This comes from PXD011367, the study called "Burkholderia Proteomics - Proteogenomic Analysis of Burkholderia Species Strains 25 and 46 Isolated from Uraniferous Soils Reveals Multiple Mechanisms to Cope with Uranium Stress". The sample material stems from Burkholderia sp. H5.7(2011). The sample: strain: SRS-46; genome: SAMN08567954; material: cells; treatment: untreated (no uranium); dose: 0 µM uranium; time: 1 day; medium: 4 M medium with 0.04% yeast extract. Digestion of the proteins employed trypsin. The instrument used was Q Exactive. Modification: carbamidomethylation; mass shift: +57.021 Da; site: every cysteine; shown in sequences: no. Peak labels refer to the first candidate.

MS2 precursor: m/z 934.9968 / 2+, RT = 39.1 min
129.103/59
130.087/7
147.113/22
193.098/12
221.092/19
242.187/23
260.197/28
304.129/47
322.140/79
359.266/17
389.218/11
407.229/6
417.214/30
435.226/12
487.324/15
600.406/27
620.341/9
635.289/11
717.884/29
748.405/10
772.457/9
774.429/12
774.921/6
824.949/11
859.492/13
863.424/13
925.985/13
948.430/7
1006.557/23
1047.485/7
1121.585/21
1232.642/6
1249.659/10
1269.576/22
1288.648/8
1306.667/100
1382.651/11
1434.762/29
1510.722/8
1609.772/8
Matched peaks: 129.10: y1-H2O, 130.09: y1-NH3, 147.11: y1, 193.10: a2, 221.09: b2, 242.19: y2-H2O, 260.20: y2, 304.13: b3-H2O, 322.14: b3, 359.27: y3, 407.23: a4, 417.21: b4-H2O, 435.23: b4, 487.32: y4, 600.41: y5, 620.34: b6, 635.29: b12^2+, 717.88: y13^2+, 748.41: b7, 772.46: y7, 774.43: y14^2+, 824.95: y15^2+, 859.49: y8, 863.42: b8, 925.99: precursor-H2O^2+, 1006.56: y9, 1121.59: y10, 1269.58: b12, 1288.65: y12-H2O, 1306.67: y12, 1382.65: b13, 1434.76: y13, 1510.72: b14, 1609.77: b15
Possible identities:
#1 GYTLKGQDFSGDIQVIK, probability 99%
Mods: none; Monoisotopic mass: 1867.9680 Da; Mass error: +5.9 ppm; Cleavages seen: 14 of 16; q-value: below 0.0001; Neutral mass: 1867.979 Da